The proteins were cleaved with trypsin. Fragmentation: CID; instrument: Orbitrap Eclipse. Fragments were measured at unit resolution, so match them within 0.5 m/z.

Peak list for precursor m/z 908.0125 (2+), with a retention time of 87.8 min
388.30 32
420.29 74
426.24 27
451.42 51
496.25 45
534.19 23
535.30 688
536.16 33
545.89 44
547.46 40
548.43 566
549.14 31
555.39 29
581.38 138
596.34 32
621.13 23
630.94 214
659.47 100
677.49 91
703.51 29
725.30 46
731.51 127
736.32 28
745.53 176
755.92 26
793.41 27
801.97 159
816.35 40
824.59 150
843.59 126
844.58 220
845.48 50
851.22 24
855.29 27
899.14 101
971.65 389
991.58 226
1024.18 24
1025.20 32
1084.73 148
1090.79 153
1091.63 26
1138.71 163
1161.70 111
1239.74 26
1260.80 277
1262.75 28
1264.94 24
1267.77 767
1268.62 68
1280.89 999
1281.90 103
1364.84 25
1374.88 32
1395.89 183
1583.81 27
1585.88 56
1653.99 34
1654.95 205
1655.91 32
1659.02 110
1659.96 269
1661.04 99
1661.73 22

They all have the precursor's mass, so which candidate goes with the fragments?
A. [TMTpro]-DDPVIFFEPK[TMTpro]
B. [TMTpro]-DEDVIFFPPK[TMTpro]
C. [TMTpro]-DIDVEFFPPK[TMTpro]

Chosen: A ([TMTpro]-DDPVIFFEPK[TMTpro]).

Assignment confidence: 99%
Fragment matches: 451.42 = y1; 548.43 = y2; 677.49 = y3; 824.59 = y4; 971.65 = y5; 1084.73 = y6; 1280.89 = y8; 1395.89 = y9; 420.29 = b1; 535.30 = b2; 731.51 = b4; 844.58 = b5; 991.58 = b6; 1138.71 = b7; 1267.77 = b8; 1364.84 = b9; 659.47 = y3-H2O; 1262.75 = y8-H2O; 703.51 = a4; 1239.74 = a8; 899.14 = prec-H2O++; 536.16 = b2 isotope; 845.48 = b5 isotope; 1268.62 = b8 isotope; 1281.90 = y8 isotope